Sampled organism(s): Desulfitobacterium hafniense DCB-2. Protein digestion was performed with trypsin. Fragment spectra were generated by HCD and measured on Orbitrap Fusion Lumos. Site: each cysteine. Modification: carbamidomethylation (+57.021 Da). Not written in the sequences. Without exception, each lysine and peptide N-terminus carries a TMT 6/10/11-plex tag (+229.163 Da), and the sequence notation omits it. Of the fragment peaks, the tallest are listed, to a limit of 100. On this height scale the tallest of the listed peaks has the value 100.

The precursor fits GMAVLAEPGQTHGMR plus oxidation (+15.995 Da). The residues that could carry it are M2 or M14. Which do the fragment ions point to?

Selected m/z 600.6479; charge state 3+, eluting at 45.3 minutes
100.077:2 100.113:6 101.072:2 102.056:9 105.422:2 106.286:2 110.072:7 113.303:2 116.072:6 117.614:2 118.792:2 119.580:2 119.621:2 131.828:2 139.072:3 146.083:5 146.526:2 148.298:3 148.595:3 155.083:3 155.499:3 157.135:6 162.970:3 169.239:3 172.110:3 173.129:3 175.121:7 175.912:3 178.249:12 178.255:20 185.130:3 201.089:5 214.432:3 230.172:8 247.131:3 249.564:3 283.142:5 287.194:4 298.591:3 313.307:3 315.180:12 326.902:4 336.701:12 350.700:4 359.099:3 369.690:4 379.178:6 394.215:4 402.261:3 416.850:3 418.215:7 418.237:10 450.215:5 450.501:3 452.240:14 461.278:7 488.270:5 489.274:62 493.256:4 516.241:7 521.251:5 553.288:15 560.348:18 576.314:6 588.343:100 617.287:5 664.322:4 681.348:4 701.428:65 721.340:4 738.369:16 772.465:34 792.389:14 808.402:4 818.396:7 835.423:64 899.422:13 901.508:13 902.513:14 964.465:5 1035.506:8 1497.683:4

Putting the modification on M14 matches b3 at 489.274, b4 at 588.343 and b5 at 701.428; putting it on M2 does not. Result: site M14, GMAVLAEPGQTHGM[Oxidation]R.

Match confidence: 0.99
Annotation: 101.072 = imm. Q, 102.056 = imm. E, 110.072 = imm. H, 155.083 = internal PG, 157.135 = internal LA-CO, 175.121 = y1, 185.130 = internal LA, 201.089 = internal AE, 230.172 = whole tag, 283.142 = internal PGQ, 287.194 = b1, 315.180 = y3-CH4SO, 379.178 = y3, 418.215 = y8-CH4SO 2+, 418.237 = b2, 450.215 = y8 2+, 452.240 = y4-CH4SO, 461.278 = a3, 489.274 = b3, 516.241 = y4, 521.251 = internal PGQTH, 553.288 = y5-CH4SO, 560.348 = a4, 588.343 = b4, 617.287 = y5, 681.348 = y6-CH4SO, 701.428 = b5, 738.369 = y7-CH4SO, 772.465 = b6, 835.423 = y8-CH4SO, 899.422 = y8, 901.508 = b7, 902.513 = b7 isotope, 964.465 = y9-CH4SO, 1035.506 = y10-CH4SO